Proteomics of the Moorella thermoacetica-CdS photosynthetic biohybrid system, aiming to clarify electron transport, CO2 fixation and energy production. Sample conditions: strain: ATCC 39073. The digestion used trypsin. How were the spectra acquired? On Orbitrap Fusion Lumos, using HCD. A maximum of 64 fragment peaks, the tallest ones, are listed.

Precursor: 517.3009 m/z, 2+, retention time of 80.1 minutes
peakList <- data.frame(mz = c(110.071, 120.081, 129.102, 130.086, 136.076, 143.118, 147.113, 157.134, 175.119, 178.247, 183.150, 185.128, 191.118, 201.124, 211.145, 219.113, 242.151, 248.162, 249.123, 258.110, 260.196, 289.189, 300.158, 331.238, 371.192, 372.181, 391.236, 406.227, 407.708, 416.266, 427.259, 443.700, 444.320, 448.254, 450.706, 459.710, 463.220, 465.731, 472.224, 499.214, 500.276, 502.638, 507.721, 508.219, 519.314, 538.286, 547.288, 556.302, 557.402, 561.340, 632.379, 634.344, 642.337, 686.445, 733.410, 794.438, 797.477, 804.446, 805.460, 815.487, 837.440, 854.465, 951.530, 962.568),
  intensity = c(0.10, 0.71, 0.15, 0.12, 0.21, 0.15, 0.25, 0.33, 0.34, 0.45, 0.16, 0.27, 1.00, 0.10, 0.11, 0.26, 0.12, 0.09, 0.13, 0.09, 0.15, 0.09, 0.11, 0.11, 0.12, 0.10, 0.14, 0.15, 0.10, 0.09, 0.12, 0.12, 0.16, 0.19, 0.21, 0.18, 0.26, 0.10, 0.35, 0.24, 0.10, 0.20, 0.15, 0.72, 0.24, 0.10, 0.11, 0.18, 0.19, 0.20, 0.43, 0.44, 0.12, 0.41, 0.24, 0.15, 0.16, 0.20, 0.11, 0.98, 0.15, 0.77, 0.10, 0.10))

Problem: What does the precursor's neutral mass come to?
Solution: Using (m/z − 1.00728) × 2, the mass is 1032.587 Da.

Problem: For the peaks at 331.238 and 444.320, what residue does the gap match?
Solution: Measured gap 113.082 versus residue mass 113.084: a match to leucine or isoleucine (L/I).

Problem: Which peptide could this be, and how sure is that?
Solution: AFEELLAIK
Reliability: 0.99
Other contenders: none found

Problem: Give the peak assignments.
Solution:
147.113: y1
260.196: y2
331.238: y3
444.320: y4
557.402: y5
686.445: y6
815.487: y7
219.113: b2
129.102: y1-H2O
130.086: y1-NH3
797.477: y7-H2O
191.118: a2
427.259: int(ELLA)
120.081: imm F